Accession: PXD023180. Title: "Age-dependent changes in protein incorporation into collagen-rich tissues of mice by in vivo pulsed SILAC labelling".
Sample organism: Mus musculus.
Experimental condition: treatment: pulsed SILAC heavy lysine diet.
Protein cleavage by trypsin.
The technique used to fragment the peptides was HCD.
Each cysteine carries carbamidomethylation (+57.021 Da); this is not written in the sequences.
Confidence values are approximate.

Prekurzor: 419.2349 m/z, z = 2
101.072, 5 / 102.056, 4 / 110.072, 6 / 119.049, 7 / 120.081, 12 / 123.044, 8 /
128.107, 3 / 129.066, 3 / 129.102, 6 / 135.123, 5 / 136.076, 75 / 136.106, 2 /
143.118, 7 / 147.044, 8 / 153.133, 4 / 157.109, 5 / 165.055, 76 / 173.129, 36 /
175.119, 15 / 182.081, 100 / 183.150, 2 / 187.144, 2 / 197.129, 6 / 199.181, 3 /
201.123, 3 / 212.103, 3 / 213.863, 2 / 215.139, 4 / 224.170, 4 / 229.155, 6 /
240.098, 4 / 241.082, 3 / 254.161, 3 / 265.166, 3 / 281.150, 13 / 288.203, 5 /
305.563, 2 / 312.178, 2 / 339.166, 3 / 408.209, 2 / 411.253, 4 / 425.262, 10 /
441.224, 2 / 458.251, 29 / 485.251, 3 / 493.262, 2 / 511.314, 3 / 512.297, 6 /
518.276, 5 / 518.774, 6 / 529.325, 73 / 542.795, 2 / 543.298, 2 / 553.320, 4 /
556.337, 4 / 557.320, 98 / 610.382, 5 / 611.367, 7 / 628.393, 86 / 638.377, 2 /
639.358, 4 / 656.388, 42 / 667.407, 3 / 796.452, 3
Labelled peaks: {"120.081": "immonium F", "136.076": "immonium Y", "182.081": "y1", "254.161": "b2", "281.150": "y2", "441.224": "b4-NH3", "458.251": "b4", "529.325": "a5", "557.320": "b5", "628.393": "a6", "638.377": "b6-H2O", "639.358": "b6-NH3", "656.388": "b6"}
Interpretation: RPFGVVY, good, 90%
Formula: C41H60N10O9; Theoretical neutral mass: 836.4545 Da; Mass error: +0.9 ppm; Explained intensity: 62%; Backbone bonds with an ion: 4 of 6; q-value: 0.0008; Source protein: Alpha-2-HS-glycoprotein (Ahsg, P29699); Species: Mus musculus; Neutral mass: 836.455 Da; Specificity: one end was not made by the enzyme; Residues whose order the peaks leave open: R1-P2, F3-G4